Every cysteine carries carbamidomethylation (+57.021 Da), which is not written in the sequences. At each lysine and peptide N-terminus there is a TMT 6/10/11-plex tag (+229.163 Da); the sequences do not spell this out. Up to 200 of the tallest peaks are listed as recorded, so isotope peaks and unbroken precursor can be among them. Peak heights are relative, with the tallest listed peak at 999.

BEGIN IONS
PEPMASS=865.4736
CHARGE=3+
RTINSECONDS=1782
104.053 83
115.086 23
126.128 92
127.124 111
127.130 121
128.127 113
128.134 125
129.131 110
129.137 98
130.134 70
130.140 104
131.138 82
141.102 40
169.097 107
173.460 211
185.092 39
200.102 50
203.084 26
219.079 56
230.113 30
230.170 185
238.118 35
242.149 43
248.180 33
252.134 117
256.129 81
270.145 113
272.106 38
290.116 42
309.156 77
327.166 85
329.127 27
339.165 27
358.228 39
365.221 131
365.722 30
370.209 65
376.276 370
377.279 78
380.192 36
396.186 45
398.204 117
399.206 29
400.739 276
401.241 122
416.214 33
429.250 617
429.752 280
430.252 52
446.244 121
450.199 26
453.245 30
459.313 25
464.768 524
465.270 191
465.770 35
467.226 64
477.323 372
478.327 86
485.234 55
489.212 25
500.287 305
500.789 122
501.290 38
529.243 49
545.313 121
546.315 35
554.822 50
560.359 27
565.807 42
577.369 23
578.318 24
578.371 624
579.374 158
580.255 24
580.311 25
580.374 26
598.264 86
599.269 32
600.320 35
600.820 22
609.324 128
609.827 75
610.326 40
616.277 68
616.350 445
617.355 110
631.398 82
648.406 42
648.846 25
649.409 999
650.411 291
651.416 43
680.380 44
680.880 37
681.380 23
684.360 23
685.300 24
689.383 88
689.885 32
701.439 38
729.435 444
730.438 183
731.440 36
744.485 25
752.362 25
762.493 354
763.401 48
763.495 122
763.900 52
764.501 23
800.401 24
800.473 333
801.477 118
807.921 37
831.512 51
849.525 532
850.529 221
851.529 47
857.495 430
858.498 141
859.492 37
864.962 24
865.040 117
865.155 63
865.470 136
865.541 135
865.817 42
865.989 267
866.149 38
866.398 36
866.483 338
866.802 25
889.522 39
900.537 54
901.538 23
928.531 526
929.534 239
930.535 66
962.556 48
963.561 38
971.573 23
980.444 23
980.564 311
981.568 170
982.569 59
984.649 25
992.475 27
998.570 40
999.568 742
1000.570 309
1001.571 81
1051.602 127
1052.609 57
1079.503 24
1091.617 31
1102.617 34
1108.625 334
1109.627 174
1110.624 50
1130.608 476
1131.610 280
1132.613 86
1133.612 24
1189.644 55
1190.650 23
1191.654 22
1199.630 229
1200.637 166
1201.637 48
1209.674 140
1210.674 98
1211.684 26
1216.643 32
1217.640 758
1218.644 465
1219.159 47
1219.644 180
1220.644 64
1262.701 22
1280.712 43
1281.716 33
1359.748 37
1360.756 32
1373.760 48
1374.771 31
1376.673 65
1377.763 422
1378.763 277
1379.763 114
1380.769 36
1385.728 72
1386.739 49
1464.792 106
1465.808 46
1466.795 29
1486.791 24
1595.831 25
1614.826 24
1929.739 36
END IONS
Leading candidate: TDVAIAGAAMSPATGAMSIATTK
Certainty: 0.99
Formula: C105[13C]8H194N26[15N]2O36S2; Monoisotopic mass: 2593.3861 Da; Matched intensity: 74%; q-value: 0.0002; Protein match: Golgi-associated RAB2 interactor protein 3 (GARIN3, Q8TC56); Taxon: Homo sapiens; Observed mass: 2593.399 Da; Order not fixed by the main ion series: T1-D2
Fragment annotation: 376.28 [y1], 477.32 [y2], 578.37 [y3], 649.41 [y4], 762.49 [y5], 849.53 [y6], 980.56 [y7], 1051.60 [y8], 1108.63 [y9], 1209.67 [y10], 1280.71 [y11], 1377.76 [y12], 689.38 [y12++], 1464.79 [y13], 1595.83 [y14], 446.24 [b2], 545.31 [b3], 616.35 [b4], 729.44 [b5], 800.47 [b6], 857.50 [b7], 928.53 [b8], 999.57 [b9], 1130.61 [b10], 1217.64 [b11], 1385.73 [b13], 1486.79 [b14], 1614.83 [b16], 459.31 [y2-H2O], 560.36 [y3-H2O], 631.40 [y4-H2O], 744.49 [y5-H2O], 831.51 [y6-H2O], 962.56 [y7-H2O], 1262.70 [y11-H2O], 1359.75 [y12-H2O], 680.38 [y12-H2O++], 1199.63 [b11-H2O], 701.44 [a5], 900.54 [a8], 971.57 [a9], 1102.62 [a10], 1189.64 [a11], 865.47 [prec+++], 141.10 [internal-PA-CO], 169.10 [internal-PA], 185.09 [internal-SP], 200.10 [internal-AGA], 203.08 [internal-AM], 219.08 [internal-MS], 230.11 [internal-ATG], 238.12 [internal-SPA-H2O], 242.15 [internal-IAG], 252.13 [internal-PAT-H2O], 256.13 [internal-SPA], 270.15 [internal-PAT], 272.11 [internal-AMS-H2O], 290.12 [internal-AMS], 327.17 [internal-PATG], 398.20 [internal-PATGA], 529.24 [internal-PATGAM], 104.05 [Imm-M], 230.17 [whole tag], 126.13 [reporter ion], 127.12 [reporter ion], 127.13 [reporter ion], 128.13 [reporter ion], 128.13 [reporter ion], 129.13 [reporter ion], 129.14 [reporter ion], 130.13 [reporter ion], 130.14 [reporter ion], 131.14 [reporter ion], 377.28 [y1 M+1], 399.21 [internal-PATGA M+1], 478.33 [y2 M+1], 546.32 [b3 M+1], 579.37 [y3 M+1], 580.37 [y3 M+2], 617.36 [b4 M+1], 650.41 [y4 M+1], 651.42 [y4 M+2], 680.88 [y12-H2O++ M+1], 681.38 [y12-H2O++ M+2], 689.89 [y12++ M+1], 730.44 [b5 M+1], 731.44 [b5 M+2], 763.50 [y5 M+1], 764.50 [y5 M+2], 801.48 [b6 M+1], 850.53 [y6 M+1], 851.53 [y6 M+2], 858.50 [b7 M+1], 901.54 [a8 M+1], 929.53 [b8 M+1], 930.54 [b8 M+2], 963.56 [y7-H2O M+1], 981.57 [y7 M+1], 982.57 [y7 M+2], 1000.57 [b9 M+1], 1001.57 [b9 M+2], 1052.61 [y8 M+1], 1109.63 [y9 M+1], 1110.62 [y9 M+2], 1131.61 [b10 M+1], 1132.61 [b10 M+2], 1133.61 [b10 M+3], 1190.65 [a11 M+1], 1191.65 [a11 M+2], 1200.64 [b11-H2O M+1], 1201.64 [b11-H2O M+2], 1210.67 [y10 M+1], 1211.68 [y10 M+2], 1218.64 [b11 M+1], 1219.64 [b11 M+2], 1220.64 [b11 M+3], 1281.72 [y11 M+1], 1360.76 [y12-H2O M+1], 1378.76 [y12 M+1], 1379.76 [y12 M+2], 1380.77 [y12 M+3], 1386.74 [b13 M+1]

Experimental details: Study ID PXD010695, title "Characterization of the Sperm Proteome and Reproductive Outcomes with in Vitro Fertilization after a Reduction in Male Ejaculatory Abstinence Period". The material is from Homo sapiens. Sample details: material: sperm from semen; clinical group: normal. The digesting enzyme was trypsin. Measured on Orbitrap Fusion (HCD).